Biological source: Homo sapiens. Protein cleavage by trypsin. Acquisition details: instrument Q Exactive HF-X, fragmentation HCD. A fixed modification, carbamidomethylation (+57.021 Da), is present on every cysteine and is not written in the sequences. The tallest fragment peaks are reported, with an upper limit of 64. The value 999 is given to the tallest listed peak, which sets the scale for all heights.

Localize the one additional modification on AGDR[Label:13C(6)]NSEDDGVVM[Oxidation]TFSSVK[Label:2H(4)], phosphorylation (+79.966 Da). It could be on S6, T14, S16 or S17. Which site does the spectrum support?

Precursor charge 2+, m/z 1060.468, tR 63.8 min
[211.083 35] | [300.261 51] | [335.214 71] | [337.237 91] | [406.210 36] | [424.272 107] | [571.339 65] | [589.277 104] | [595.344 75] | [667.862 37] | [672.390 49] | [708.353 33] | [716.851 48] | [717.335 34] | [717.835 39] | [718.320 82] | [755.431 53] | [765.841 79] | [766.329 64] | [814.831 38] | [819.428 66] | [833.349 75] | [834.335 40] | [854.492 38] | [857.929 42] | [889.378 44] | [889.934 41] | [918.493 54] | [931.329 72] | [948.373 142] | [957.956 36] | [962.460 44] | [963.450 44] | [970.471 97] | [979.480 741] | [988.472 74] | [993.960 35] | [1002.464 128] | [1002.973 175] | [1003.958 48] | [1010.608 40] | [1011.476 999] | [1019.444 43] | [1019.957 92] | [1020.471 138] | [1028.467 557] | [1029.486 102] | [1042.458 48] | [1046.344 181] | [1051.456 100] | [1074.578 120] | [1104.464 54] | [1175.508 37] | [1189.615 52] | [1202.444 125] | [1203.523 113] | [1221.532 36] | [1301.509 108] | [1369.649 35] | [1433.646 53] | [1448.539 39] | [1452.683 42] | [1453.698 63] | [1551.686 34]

S6, not T14, is consistent with b9 at 1046.344, y10 at 1074.578 and b11 at 1202.444. The site that agrees with b9 at 1046.344, y10 at 1074.578 and b11 at 1202.444 is S6 and not S16. Localization to S6 is in line with b9 at 1046.344, y10 at 1074.578 and b11 at 1202.444; localization to S17 is not. Assigned site S6: AGDR[Label:13C(6)]NS[Phospho]EDDGVVM[Oxidation]TFSSVK[Label:2H(4)].

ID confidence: very high
Marked peaks:
m/z 337.237: y3
m/z 424.272: y4
m/z 571.339: y5
m/z 672.390: y6
m/z 819.428: y7
m/z 918.493: y8
m/z 1074.578: y10
m/z 1189.615: y11
m/z 717.335: y13 2+
m/z 406.210: b4
m/z 931.329: b8
m/z 1046.344: b9
m/z 1202.444: b11
m/z 1301.509: b12
m/z 1448.539: b13
m/z 854.492: y8-CH4SO
m/z 889.934: y16-H3PO4 2+
m/z 589.277: b6-H3PO4
m/z 718.320: b7-H3PO4
m/z 833.349: b8-H3PO4
m/z 948.373: b9-H3PO4
m/z 1104.464: b11-H3PO4
m/z 1203.523: b12-H3PO4
m/z 1011.476: p-H3PO4 2+
m/z 1028.467: p-CH4SO 2+
m/z 1051.456: p-H2O 2+
m/z 717.835: y13 2+ isotope